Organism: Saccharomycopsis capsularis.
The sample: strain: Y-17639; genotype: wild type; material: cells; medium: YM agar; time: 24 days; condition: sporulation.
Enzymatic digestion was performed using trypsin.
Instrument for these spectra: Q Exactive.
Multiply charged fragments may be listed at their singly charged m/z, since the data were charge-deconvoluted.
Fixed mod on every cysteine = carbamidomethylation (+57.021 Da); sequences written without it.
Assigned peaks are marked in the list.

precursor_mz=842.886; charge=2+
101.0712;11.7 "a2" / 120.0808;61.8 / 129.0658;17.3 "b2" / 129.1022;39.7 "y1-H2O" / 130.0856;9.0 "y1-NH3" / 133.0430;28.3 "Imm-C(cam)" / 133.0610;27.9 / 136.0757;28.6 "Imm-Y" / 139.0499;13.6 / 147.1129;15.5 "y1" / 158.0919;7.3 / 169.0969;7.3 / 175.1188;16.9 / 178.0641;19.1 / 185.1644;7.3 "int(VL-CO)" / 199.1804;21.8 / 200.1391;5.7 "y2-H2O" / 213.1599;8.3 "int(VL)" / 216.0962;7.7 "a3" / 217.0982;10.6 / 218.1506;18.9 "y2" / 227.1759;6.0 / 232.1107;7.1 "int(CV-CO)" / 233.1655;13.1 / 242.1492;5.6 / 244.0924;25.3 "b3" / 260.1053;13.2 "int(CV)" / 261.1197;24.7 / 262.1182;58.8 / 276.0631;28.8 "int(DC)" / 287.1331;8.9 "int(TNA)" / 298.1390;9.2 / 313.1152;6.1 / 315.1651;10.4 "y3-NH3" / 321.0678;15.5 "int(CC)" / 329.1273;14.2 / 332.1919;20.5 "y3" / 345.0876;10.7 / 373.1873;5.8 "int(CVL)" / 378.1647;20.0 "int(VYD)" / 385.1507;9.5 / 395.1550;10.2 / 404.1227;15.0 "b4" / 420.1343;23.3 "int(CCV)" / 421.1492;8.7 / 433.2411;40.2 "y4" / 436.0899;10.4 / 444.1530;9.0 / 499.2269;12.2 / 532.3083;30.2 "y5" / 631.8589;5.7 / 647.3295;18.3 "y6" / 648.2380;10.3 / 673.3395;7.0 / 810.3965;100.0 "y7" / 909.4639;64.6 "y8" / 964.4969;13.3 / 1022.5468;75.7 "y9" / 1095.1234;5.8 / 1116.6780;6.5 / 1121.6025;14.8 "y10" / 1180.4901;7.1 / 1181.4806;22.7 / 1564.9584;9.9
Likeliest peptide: GADCCVLVYDVTNAK - 0.99
Formula: C70H113N19O25S2 | Theoretical neutral mass: 1683.7596 Da | Explained intensity: 60% | Bonds covered: 13 of 14 | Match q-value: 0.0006 | Protein match: Rab family GTPase (DASC09_009890, A0AAV5QG78) | Residues: 80-94 | Stretches of unproven order: G1-A2